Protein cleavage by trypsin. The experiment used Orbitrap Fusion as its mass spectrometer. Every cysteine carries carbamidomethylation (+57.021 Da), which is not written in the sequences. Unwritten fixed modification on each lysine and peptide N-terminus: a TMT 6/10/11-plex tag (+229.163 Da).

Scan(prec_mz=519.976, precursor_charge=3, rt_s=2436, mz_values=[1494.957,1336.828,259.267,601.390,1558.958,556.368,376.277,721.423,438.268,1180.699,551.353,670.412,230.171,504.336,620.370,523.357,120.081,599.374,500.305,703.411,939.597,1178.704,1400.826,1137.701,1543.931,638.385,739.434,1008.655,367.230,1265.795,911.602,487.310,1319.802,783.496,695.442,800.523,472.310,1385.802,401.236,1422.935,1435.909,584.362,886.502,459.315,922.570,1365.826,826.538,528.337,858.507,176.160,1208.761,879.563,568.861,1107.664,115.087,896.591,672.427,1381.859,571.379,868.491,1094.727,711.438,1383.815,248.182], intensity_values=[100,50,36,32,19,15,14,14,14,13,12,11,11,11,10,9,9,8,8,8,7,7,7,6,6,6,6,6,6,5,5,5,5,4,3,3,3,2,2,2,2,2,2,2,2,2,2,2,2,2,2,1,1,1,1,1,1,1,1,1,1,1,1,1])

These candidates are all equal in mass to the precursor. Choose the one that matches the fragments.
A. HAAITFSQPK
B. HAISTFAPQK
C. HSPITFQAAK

(B)

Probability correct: 0.99
Annotation: imm(F) (120.081), tag ion (230.171), b1+ (367.230), y1+ (376.277), b2+ (438.268), y2-NH3+ (487.310), y2+ (504.336), a3+ (523.357), b3+ (551.353), y3-NH3+ (584.362), y3+ (601.390), b4-H2O+ (620.370), b4+ (638.385), y4+ (672.427), a5+ (711.438), b5-H2O+ (721.423), b5+ (739.434), a6+ (858.507), b6-H2O+ (868.491), b6+ (886.502)